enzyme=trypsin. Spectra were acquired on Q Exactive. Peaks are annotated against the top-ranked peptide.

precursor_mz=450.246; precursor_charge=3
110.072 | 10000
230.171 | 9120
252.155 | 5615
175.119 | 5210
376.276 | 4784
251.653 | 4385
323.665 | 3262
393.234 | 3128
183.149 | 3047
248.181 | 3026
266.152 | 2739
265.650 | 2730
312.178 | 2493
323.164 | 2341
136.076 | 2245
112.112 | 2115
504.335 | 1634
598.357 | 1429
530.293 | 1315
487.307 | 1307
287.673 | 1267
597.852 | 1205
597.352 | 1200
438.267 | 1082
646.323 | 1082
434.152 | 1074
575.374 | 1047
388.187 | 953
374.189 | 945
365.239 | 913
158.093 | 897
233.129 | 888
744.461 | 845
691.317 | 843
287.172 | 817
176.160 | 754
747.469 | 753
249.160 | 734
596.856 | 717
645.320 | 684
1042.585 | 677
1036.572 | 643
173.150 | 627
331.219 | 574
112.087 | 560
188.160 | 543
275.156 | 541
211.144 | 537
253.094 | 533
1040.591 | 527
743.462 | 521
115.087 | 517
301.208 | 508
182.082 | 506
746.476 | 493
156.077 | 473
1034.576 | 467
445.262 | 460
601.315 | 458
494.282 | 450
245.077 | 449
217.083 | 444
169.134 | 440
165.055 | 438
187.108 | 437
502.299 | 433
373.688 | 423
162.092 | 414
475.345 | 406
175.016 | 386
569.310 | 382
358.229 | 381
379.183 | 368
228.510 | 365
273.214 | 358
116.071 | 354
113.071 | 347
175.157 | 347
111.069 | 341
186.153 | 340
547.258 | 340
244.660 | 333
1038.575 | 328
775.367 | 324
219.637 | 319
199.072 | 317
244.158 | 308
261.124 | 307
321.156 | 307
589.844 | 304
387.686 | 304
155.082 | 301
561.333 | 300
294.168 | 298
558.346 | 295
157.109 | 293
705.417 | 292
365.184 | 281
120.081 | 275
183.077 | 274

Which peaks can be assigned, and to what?
- y1 +K(+229.16), 376.276
- y2 +Q, 504.335
- y3 +A, 575.374
- b1 +(+229.16)-Y, 393.234
- b2 +H, 530.293
- b2(2+), 265.650
- b3 +D, 645.320
- b3(2+), 323.164
- b4(2+) +E, 387.686
- y2-NH3, 487.307
- y2-NH3(2+), 244.158
- y3-NH3, 558.346
- a1, 365.239
- a2, 502.299
- imm. H, 110.072
- imm. Y, 136.076
- cleaved tag, 230.171

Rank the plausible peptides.
(+229.16)-YHDEAQK(+229.16) (confidence 98%)

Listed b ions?
b1, b2, b3 and b4.